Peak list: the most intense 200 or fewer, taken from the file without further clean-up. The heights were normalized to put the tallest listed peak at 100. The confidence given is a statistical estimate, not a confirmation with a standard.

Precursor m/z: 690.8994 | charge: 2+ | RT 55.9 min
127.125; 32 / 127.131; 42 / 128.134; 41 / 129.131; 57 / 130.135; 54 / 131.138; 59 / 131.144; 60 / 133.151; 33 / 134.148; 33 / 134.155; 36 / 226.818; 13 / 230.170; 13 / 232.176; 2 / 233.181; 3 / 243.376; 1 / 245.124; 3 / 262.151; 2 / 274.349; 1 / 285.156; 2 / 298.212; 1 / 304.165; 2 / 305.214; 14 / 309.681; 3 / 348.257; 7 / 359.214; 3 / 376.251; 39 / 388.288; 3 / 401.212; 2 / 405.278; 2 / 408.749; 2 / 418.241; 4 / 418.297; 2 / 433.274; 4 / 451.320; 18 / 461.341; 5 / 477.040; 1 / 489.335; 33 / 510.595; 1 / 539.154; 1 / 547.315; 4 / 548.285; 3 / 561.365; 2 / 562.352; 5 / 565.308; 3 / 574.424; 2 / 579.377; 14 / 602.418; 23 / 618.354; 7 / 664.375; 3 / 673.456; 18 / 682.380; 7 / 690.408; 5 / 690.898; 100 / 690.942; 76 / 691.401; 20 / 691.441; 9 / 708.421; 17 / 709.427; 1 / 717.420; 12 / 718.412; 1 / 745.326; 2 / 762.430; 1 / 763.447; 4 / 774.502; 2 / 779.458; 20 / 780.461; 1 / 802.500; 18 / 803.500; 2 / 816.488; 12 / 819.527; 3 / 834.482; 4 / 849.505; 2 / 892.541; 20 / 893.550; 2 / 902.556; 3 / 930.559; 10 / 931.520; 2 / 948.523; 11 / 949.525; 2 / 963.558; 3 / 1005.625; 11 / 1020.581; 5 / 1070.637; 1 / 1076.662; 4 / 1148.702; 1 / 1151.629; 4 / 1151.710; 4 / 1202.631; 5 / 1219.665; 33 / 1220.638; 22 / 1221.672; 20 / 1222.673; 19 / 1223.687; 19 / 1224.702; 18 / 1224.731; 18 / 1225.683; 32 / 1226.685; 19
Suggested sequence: (+304.21)-QNAVVFGVSR
Reliability: 0.99
Modified residues: a TMTpro tag on the N-terminus
Formula: C55[13C]7H102N16[15N]2O17
Calculated monoisotopic mass: 1379.7846 Da
Precursor mass error: -0.2 ppm
Explained intensity: 51%
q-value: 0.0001
Protein: thioredoxin-dependent peroxiredoxin (bcp, Q6MM40)
Location: 64-73
Organism: Bdellovibrio bacteriovorus
Neutral mass: 1379.784 Da
Peaks accounted for:
127.125 → reporter
127.131 → reporter
128.134 → reporter
129.131 → reporter
130.135 → reporter
131.138 → reporter
131.144 → reporter
133.151 → reporter
134.148 → reporter
134.155 → reporter
245.124 → y2-NH3
262.151 → y2
305.214 → whole tag
401.212 → y4-NH3
405.278 → a1
418.241 → y4
433.274 → b1
547.315 → b2
548.285 → y5-NH3
565.308 → y5
618.354 → b3
664.375 → y6
682.380 → precursor-NH3++
690.898 → precursor++
691.401 → precursor++ isotope
717.420 → b4
763.447 → y7
816.488 → b5
834.482 → y8
948.523 → y9
949.525 → y9 isotope
963.558 → b6
1020.581 → b7
Probable co-eluting peptide: (+304.21)-AILAEQK(+304.21)/2 at m/z 690.94, with y1 451.320, b2 489.335, y2 579.377, b3 602.418, b4 673.456, y3 708.421, y4 779.458, b5 802.500, y5 892.541, b6 930.559, y6 1005.625

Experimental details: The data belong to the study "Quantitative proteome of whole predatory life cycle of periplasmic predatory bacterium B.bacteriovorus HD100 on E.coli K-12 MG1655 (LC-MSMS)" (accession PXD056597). The biological material was derived from Bdellovibrio bacteriovorus HD100. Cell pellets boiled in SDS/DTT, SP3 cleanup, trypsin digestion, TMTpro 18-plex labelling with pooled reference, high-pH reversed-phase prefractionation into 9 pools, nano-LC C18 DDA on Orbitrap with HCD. Experimental condition: strain: HD100 and K-12 MG1655; material: cell pellet; genotype: wild type; medium: Ca/HEPES buffer. The sample was digested using trypsin. Data acquired on Orbitrap Fusion Lumos.